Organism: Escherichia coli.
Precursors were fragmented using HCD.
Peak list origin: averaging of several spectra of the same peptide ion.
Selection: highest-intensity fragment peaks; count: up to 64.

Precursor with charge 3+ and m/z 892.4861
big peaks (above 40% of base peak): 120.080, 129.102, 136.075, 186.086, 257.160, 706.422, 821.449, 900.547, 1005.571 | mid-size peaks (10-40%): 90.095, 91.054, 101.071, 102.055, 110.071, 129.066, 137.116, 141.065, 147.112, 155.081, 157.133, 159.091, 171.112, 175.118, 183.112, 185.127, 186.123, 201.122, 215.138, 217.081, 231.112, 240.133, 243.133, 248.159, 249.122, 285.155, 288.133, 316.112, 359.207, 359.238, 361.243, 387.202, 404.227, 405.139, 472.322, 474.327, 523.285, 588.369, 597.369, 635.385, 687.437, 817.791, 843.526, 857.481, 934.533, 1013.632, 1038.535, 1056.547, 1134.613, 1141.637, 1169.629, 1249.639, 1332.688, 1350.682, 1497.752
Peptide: IEVVRGPMSSLYGSDALGGVVNIITK [0.99]
Modifications: none; Formula: C118H199N31O37S; Matched intensity: 33%; Backbone bonds with an ion: 14 of 25; Protein match: Colicin I receptor (cirA, P17315)
Ion assignments: 102.06: Imm-E | 129.10: y1-H2O | 136.08: Imm-Y | 147.11: y1 | 215.14: a2 | 243.13: b2 | 248.16: y2 | 361.24: y3 | 474.33: y4 | 588.37: y5 | 597.37: b5 | 687.44: y6 | 843.53: y8 | 900.55: y9 | 1013.63: y10 | 1038.54: b10-H2O | 1056.55: b10 | 1141.64: a11 | 1169.63: b11 | 1332.69: b12